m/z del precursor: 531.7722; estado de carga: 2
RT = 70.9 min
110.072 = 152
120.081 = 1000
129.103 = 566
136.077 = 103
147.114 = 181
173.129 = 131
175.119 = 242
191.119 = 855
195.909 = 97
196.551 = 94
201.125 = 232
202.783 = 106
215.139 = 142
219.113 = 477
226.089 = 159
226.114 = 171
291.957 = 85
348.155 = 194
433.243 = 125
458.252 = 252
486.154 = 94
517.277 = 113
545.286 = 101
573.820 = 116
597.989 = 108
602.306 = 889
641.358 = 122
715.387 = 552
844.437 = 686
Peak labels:
120.081 imm F
175.119 y1
191.119 a2
219.113 b2
348.155 b3
458.252 y3
545.286 y4
602.306 y5
715.387 y6
844.437 y7
Top hit: AFELGSPWR - 0.50; AFEIGSPWR - 0.50
Precursor neutral mass: 1061.530 Da

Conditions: The study covers Anolis carolinensis and Pogona vitticeps. The sample: material: back skin. Digested with trypsin. The peptide ions were fragmented by HCD; the mass spectrometer was Orbitrap Exploris 480.